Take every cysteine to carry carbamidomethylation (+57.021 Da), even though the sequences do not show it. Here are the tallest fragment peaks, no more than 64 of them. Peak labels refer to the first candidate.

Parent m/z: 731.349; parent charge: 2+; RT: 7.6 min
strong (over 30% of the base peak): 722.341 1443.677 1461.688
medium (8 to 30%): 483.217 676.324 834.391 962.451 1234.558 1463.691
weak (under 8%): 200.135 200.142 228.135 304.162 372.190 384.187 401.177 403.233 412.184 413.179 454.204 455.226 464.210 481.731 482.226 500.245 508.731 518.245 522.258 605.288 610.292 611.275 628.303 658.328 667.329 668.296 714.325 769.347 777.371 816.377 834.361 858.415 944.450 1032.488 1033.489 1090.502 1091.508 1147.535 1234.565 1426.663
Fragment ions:
y2: 304.162
y3: 403.233
y5: 605.288
y6: 676.324
y7: 777.371
y8: 834.391
y9: 962.451
y9 2+: 481.731
y10: 1033.489
y11: 1090.502
y12: 1147.535
y13: 1234.565
y14 2+: 667.329
b2: 228.135
b4: 372.190
b6: 500.245
b7: 628.303
b11: 944.450
y8-H2O: 816.377
y10-NH3 2+: 508.731
b5-NH3: 412.184
b6-NH3: 483.217
b7-H2O: 610.292
b7-NH3: 611.275
b8-NH3: 668.296
b9-NH3: 769.347
a2: 200.142
parent-H2O 2+: 722.341
parent: 1461.688
y11 isotope: 1091.508
Best candidate: QVSGGAQGTASDVER
Confidence: almost certain, 99%
Modified residues: none
Source protein: ATP-dependent Clp protease proteolytic subunit (clpP, B2UQZ2)
Location: 137-151
Measured neutral mass: 1460.683 Da

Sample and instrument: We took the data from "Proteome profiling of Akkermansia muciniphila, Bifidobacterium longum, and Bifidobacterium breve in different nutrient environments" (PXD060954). The analysed material came from Akkermansia muciniphila ATCC BAA-835. Cell pellets lysed in 8 M urea, reduced, FASP alkylation and trypsin digestion, C18 ZipTip desalting; nanoElute C18 (25 cm Aurora) separation on a timsTOF Pro in positive DDA-PASEF mode; spectral counting (NSAF) quantification. Digested with trypsin. The data come from timsTOF Pro.